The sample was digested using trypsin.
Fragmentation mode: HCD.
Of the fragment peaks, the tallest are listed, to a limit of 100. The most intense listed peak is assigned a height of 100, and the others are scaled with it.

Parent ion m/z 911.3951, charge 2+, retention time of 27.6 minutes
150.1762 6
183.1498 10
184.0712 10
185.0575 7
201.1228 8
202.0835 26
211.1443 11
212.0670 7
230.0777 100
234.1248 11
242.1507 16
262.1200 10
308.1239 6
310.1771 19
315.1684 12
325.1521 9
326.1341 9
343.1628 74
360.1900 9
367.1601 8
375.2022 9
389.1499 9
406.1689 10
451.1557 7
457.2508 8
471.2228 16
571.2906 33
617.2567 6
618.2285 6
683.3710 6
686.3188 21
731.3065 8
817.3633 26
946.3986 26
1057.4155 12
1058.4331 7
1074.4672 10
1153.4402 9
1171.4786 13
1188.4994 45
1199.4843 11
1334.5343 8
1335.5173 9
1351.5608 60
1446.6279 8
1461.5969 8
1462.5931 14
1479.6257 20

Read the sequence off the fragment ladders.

A neutral mass of 1820.776 Da follows from the precursor at m/z 911.3951 with charge 2+.

y series | from C-terminus | start H2O + H+ (19.018):
y2 310.1771: +291.1593 = a gap that could be K + Y
y3 457.2508: +147.0737 = F
y4 571.2906: +114.0398 = N
y5 686.3188: +115.0282 = D
y6 817.3633: +131.0445 = M
y7 946.3986: +129.0353 = E
y8 1074.4672: +128.0686 = Q
y9 1188.4994: +114.0322 = N
y10 1351.5608: +163.0614 = Y
y11 1479.6257: +128.0649 = Q
From the last y ion to the whole peptide (MH+): 342.16 = an unresolved gap

b ions read from the N-terminal end; the starting point is a proton (1.007):
b2 230.0777: +229.0704 = a gap that could be D + N
b3 343.1628: +113.0851 = L/I
b4 471.2228: +128.0600 = Q

These steps get as far as [229.0704 Da]LQYNQEMDNF[291.1593 Da], leaving the gaps open. L stands for leucine or isoleucine, which have the same mass.

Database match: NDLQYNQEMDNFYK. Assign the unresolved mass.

The gap of 229.0704 is ND, calculated 229.070.
The gap of 291.1593 is YK, calculated 291.158.
Peptide mass: 1820.768 Da (calculated).

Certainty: 99%
Marked peaks: a2 (202.08), b2-H2O (212.07), b2 (230.08), internal NF-CO (234.12), internal LQ (242.15), internal NF (262.12), y2 (310.18), a3 (315.17), b3-H2O (325.15), b3-NH3 (326.13), b3 (343.16), internal QEM (389.15), y3 (457.25), b4 (471.22), y4 (571.29), b5-NH3 (617.26), y5 (686.32), b6-NH3 (731.31), y6 (817.36), y7 (946.40), y8 (1074.47), y9-NH3 (1171.48), y9 (1188.50), y10-NH3 (1334.53), y10 (1351.56), y11-H2O (1461.60), y11-NH3 (1462.59), y11 (1479.63)